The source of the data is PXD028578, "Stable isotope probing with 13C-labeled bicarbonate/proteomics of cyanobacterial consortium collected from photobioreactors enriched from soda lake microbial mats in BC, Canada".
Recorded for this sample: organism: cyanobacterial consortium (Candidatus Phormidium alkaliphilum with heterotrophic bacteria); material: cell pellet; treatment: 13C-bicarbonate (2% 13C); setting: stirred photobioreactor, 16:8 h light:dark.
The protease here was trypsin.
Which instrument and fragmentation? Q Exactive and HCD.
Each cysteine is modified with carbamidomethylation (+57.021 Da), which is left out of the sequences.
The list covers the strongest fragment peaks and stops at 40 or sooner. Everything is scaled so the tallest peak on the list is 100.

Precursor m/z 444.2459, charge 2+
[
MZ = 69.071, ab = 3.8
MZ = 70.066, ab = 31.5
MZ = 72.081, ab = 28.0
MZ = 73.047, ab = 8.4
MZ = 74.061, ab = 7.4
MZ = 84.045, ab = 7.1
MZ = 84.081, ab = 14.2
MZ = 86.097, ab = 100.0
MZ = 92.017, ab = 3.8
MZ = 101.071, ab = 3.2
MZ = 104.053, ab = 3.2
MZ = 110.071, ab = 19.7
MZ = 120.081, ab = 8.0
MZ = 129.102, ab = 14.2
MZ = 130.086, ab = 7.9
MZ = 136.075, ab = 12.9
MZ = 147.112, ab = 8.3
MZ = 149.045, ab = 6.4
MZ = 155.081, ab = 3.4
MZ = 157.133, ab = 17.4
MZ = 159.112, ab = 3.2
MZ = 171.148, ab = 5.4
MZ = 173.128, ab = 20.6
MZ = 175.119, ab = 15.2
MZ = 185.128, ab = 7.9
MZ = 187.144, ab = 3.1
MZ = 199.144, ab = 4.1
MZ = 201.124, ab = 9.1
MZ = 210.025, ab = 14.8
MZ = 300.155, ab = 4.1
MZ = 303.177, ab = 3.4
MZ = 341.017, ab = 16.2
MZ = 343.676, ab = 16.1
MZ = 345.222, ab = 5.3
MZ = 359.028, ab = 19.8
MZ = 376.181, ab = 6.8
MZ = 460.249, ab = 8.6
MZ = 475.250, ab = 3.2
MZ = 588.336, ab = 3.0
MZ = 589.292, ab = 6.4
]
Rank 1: IADLVNDK (prob. 99%)
Molecular formula: C38H66N10O14; Calculated mass: 886.4760 Da; Precursor mass error: +1.4 ppm; Explained intensity: 44%; Backbone bonds with an ion: 5 of 7; Residues whose order the peaks leave open: I1-A2, N6-D7
Peak assignments:
y1: 147.11
y3: 376.18
y4: 475.25
y5: 588.34
b2: 185.13
b3: 300.16
y1-H2O: 129.10
y1-NH3: 130.09
a2: 157.13
imm. V: 72.08
imm. K-NH3: 84.08
imm. L/I: 86.10